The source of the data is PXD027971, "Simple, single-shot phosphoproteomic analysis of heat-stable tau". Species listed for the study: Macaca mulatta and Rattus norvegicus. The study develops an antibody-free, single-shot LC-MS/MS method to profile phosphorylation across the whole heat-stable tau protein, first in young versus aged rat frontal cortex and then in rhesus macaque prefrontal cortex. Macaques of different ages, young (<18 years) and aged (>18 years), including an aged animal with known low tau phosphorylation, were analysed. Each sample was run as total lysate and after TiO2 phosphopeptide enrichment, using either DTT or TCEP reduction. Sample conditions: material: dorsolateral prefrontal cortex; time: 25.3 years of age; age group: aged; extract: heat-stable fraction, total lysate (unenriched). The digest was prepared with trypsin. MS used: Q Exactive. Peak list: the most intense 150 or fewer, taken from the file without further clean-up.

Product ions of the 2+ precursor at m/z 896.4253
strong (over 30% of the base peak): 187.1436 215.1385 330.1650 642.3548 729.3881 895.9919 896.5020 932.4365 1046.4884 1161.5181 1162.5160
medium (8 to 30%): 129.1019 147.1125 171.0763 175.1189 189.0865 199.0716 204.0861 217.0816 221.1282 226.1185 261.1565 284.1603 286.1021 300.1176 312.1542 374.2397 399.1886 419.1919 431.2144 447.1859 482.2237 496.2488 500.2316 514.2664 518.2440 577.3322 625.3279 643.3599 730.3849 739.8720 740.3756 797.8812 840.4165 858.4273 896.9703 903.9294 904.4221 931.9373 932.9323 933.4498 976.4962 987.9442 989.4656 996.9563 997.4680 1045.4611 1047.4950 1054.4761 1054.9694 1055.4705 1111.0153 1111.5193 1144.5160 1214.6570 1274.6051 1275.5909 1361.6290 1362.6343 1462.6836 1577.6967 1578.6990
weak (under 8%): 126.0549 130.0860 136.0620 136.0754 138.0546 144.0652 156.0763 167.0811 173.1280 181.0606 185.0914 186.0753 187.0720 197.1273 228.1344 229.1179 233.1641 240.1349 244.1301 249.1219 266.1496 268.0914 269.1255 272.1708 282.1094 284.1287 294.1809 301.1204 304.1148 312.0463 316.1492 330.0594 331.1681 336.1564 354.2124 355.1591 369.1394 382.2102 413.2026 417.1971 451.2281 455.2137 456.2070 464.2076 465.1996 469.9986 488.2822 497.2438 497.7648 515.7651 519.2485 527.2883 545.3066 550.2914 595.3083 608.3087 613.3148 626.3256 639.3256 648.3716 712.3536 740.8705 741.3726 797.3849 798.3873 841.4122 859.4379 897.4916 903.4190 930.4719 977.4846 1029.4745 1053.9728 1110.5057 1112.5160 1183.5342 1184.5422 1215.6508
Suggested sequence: TLDTSIDGMESPGNLNK
Match probability: 99%
Modified residues: none | Calculated mass: 1790.8356 Da | Error: +0.2 ppm | Bonds covered: 15 of 16 | Observed mass: 1790.836 Da | Order taken from the database: T1-L2
Fragment assignments: 129.1019 is y1-H2O; 130.0860 is y1-NH3; 147.1125 is y1; 167.0811 is internal-SP-H2O; 171.0763 is internal-TS-H2O; 185.0914 is internal-SP; 187.1436 is a2; 189.0865 is internal-TS; 197.1273 is b2-H2O; 199.0716 is internal-DT-H2O; 215.1385 is b2; 217.0816 is internal-DT; 228.1344 is internal-NL; 229.1179 is internal-LD; 244.1301 is y2-NH3; 261.1565 is y2; 269.1255 is internal-PGN; 286.1021 is internal-DTS-H2O; 304.1148 is internal-DTS; 312.1542 is b3-H2O; 316.1492 is internal-SID; 330.1650 is b3; 331.1681 is b3 isotope; 374.2397 is y3; 382.2102 is internal-PGNL; 413.2026 is b4-H2O; 417.1971 is internal-LDTS; 431.2144 is b4; 488.2822 is y4; 496.2488 is internal-PGNLN; 500.2316 is b5-H2O; 518.2440 is b5; 519.2485 is b5 isotope; 545.3066 is y5; 613.3148 is b6-H2O; 625.3279 is y6-NH3; 626.3256 is y6-NH3 isotope; 642.3548 is y6; 643.3599 is y6 isotope; 712.3536 is y7-NH3; 729.3881 is y7; 730.3849 is y7 isotope; 840.4165 is y8-H2O; 841.4122 is y8-H2O isotope; 858.4273 is y8; 859.4379 is y8 isotope; 989.4656 is y9; 1029.4745 is y10-NH3; 1045.4611 is b10-H2O; 1046.4884 is y10; 1047.4950 is y10 isotope; 1161.5181 is y11; 1162.5160 is y11 isotope; 1274.6051 is y12; 1361.6290 is y13; 1362.6343 is y13 isotope; 1462.6836 is y14; 1577.6967 is y15; 1578.6990 is y15 isotope